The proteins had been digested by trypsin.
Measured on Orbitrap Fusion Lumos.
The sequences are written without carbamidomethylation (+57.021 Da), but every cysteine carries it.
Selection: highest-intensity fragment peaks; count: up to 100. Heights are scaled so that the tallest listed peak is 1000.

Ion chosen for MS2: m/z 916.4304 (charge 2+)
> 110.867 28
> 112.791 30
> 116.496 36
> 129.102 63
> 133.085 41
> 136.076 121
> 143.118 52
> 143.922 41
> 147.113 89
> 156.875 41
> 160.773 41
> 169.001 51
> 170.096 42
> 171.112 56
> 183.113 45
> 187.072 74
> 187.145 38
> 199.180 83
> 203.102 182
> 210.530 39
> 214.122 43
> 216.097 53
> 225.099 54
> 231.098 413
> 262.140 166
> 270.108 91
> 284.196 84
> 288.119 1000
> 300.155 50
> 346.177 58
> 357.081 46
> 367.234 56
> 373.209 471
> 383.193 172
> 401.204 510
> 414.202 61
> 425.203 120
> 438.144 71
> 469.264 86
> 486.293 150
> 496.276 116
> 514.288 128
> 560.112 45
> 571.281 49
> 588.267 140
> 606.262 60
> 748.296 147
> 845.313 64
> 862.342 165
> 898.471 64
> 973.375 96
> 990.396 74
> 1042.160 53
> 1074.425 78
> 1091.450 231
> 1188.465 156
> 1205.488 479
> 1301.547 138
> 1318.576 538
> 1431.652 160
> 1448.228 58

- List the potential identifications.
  {"TEGLIINTQNCYYDK": "99%"}

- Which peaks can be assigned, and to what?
  y1-H2O = 129.10, Imm-Y = 136.08, GL-CO internal = 143.12, y1 = 147.11, GL internal = 171.11, EG internal = 187.07, a2 = 203.10, NT internal = 216.10, b2 = 231.10, y2 = 262.14, b3-H2O = 270.11, GLI internal = 284.20, b3 = 288.12, EGL internal = 300.16, a4 = 373.21, b4-H2O = 383.19, b4 = 401.20, y3 = 425.20, NCY internal = 438.14, a5 = 486.29, b5-H2O = 496.28, b5 = 514.29, y4 = 588.27, y5 = 748.30, y6-NH3 = 845.31, y6 = 862.34, y7-NH3 = 973.38, y7 = 990.40, y8-NH3 = 1074.43, y8 = 1091.45, y9-NH3 = 1188.47, y9 = 1205.49, y10-NH3 = 1301.55, y10 = 1318.58, y11 = 1431.65

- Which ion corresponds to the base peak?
  mz=288.119; ion=b3; description=the first 3 residues (TEG), charge 1+

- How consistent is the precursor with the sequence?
  The deviation from the calculated m/z of 916.4302 is +0.2 ppm.